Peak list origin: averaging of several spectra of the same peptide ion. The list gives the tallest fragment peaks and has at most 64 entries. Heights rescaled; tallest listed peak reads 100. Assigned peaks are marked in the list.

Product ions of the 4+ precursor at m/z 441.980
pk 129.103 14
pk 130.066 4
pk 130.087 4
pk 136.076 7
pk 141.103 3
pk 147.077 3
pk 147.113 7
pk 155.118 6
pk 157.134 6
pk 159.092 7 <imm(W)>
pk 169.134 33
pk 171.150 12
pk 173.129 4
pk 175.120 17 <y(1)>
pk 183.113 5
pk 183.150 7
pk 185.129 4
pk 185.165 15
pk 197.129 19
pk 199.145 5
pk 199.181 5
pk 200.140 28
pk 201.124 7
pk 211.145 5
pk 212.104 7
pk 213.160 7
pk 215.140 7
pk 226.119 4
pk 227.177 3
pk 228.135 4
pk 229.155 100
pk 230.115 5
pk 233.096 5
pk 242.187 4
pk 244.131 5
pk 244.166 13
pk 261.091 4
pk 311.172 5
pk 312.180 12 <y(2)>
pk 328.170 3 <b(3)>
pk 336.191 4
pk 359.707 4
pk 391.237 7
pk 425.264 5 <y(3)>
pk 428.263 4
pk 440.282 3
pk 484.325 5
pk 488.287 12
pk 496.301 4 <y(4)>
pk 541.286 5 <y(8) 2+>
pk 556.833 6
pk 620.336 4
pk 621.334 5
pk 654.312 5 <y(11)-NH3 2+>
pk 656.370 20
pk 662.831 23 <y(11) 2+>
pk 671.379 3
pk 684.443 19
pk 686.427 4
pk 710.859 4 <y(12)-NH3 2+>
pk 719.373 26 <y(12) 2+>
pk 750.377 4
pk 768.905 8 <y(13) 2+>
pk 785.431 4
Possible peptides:
- MPVLGADREWNAIHR [99%]
Residues whose order the peaks leave open: M1-P2, G5-D7, R8-N11

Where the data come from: The analysed material came from Escherichia coli. Method used for fragmentation: HCD.